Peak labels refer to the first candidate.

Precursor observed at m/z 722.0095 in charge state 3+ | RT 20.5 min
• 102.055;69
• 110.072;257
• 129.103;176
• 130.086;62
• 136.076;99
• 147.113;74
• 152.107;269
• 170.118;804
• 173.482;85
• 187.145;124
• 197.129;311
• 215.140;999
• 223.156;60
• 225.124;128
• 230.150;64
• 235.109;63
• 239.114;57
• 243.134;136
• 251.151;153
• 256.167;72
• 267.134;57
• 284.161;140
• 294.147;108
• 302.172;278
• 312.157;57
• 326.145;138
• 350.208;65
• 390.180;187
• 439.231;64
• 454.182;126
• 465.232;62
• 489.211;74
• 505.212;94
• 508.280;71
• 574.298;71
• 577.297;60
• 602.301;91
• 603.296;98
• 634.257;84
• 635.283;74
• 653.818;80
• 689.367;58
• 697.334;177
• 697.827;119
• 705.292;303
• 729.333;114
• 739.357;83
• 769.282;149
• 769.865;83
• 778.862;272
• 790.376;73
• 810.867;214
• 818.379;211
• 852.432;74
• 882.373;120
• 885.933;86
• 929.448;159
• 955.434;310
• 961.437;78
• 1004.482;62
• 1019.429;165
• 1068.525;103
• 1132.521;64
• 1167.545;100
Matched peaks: 102.055 (a1), 110.072 (immonium H), 129.103 (y1-H2O), 130.086 (y1-NH3), 136.076 (immonium Y), 147.113 (y1), 215.140 (a2), 225.124 (b2-H2O), 230.150 (y2-CH4SO), 243.134 (b2), 294.147 (y2), 302.172 (a3), 312.157 (b3-H2O), 326.145 (int STH), 390.180 (y3-CH4SO), 439.231 (int STHL), 454.182 (y3), 465.232 (int SK(+86.04)Y), 489.211 (int YSTH), 505.212 (y4-CH4SO), 635.283 (y10^2), 689.367 (b11-H2O^2), 697.334 (y12-CH4SO^2), 705.292 (y6-CH4SO), 729.333 (y12^2), 769.282 (y6), 778.862 (y13-CH4SO^2), 810.867 (y13^2), 882.373 (y7), 929.448 (y15-CH4SO^2), 955.434 (y8-CH4SO), 961.437 (y15^2), 1019.429 (y8), 1132.521 (y9)
Shortlist:
1) ELSK(+86.04)YSTHLHLAEDC(+57.02)M(+15.99)K (0.90)
Chemical formula: C92H146N24O32S2
Precursor mass error: +4.2 ppm
Backbone bonds with an ion: 11 of 16
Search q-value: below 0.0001
Source protein: Syntaxin-binding protein 1 (Stxbp1, O08599)
Protein positions: 340-356
Protein's organism: Mus musculus

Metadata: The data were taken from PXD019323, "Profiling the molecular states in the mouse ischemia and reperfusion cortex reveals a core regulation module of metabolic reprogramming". The sample was taken from Mus musculus. Protein digestion was performed with trypsin. Note that the data were acquired on Q Exactive Plus with HCD fragmentation.